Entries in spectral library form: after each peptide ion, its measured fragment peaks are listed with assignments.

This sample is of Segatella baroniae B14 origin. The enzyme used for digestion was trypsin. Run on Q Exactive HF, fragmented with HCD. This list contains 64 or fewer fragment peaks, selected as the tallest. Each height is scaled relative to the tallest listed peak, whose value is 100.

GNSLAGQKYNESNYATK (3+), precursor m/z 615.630
[127.0506:4]|[129.0660:4]|[129.1024:11] [y1-18]|[130.0865:3] [y1-17]|[136.0757:6] [immonium Y]|
[147.1128:5] [y1]|[155.0451:3] [b2-17]|[169.1339:4]|[172.0716:10] [b2]|[173.1285:5]|
[175.1191:5]|[186.0874:6]|[197.1280:3]|[226.0822:12]|[240.1343:4]|
[241.0932:8] [b3-18]|[244.0929:4]|[248.1609:5] [y2]|[259.1041:6] [b3]|[265.0927:6]|
[275.1723:3]|[276.1671:3]|[282.1193:8]|[283.1030:25]|[300.1301:9]|
[301.1111:4]|[309.1561:3]|[318.1406:4]|[319.1953:3] [y3]|[327.1651:5]|
[389.2517:3]|[393.1515:4]|[394.1361:5]|[400.7348:6]|[411.1625:4]|
[450.7246:4]|[455.7583:3]|[490.3002:4]|[587.3169:3]|[598.3249:7]|
[604.3430:16]|[609.2958:7] [y10^2+]|[638.2924:3]|[683.3361:6] [y6]|[684.3298:2]|
[693.3254:2] [y12-17^2+]|[701.8340:8] [y12^2+]|[703.4144:5]|[721.3289:3]|[728.8399:4] [y13-17^2+]|
[737.3527:18] [y13^2+]|[783.4429:4]|[786.3256:3]|[787.3250:5]|[793.8986:4] [y14^2+]|
[794.3885:4]|[800.4629:100]|[812.3766:4] [y7]|[837.4080:5] [y15^2+]|[900.4429:8]|
[926.4233:9] [y8]|[985.5452:9]|[1089.4862:11] [y9]|[1217.5817:4] [y10]
ID confidence: almost certain